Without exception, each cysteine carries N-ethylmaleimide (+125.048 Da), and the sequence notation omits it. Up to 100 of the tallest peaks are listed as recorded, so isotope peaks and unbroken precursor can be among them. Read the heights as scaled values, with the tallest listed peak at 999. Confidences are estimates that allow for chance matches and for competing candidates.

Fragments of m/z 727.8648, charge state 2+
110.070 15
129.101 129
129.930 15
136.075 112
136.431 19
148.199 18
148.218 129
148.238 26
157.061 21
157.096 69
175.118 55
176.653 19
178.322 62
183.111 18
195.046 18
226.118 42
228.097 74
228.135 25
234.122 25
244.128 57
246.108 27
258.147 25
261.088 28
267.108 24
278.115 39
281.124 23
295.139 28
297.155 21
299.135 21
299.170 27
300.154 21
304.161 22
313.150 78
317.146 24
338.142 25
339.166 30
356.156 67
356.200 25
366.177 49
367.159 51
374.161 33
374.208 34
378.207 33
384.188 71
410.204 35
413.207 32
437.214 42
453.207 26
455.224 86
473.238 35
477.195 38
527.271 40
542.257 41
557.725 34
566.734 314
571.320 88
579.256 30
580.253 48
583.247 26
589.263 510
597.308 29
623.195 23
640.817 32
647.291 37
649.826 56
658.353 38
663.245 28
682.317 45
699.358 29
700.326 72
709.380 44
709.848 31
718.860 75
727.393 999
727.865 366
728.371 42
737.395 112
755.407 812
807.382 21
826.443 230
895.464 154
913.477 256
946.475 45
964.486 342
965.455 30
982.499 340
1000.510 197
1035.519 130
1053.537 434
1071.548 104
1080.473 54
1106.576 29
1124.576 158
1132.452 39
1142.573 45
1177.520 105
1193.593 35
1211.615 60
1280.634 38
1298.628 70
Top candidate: GVSSAAS[-18.0106]SAPSPAVER (confidence 40%); or GVSSAASS[-18.0106]APSPAVER (confidence 25%); or GVSS[-18.0106]AASSAPSPAVER (confidence 25%)
The peaks do not settle the modification site.
Ions assigned (best match): y7 755.407 | y11 1053.537 | precursor^2+ 727.865 | y10-H2O 964.486 | y10 982.499 | y9 913.477 | y8 826.443 | y12 1124.576 | y9-H2O 895.464 | y11-H2O 1035.519 | a2 129.101 | y7-H2O 737.395 | y5 571.320 | b6-H2O 455.224 | b4-H2O 313.150 | precursor-H2O^2+ 718.860 | internal AS[-18.0106]S 228.097 | b9 700.326 | b5-H2O 384.188 | y14 1298.628 | b2 157.096 | y13 1211.615 | b3 244.128 | y14^2+ 649.826 | y1 175.118 | b9-H2O 682.317 | precursor^2+ M+1 728.371 | b3-H2O 226.118 | b7 542.257 | y11^2+ 527.271 | b15 1280.634 | y6 658.353 | y13-H2O 1193.593 | b6 473.238 | y14-H2O^2+ 640.817 | y10-NH3 965.455 | y13-H2O^2+ 597.308 | y15^2+ 699.358 | y12-H2O 1106.576 | internal SSA 246.108 | internal SSAA 317.146 | y2 304.161 | internal SAAS[-18.0106] 299.135 | internal S[-18.0106]S 157.061 | internal AVE 300.154

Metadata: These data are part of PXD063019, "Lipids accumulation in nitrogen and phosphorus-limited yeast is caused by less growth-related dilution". Species listed for the study: Yarrowia lipolytica and Rhodotorula toruloides. Recorded for this sample: strain: IFO0880; material: cells; method: label-free data-dependent acquisition, Orbitrap Fusion Lumos. Digestion was done with trypsin. MS/MS fragmentation: HCD.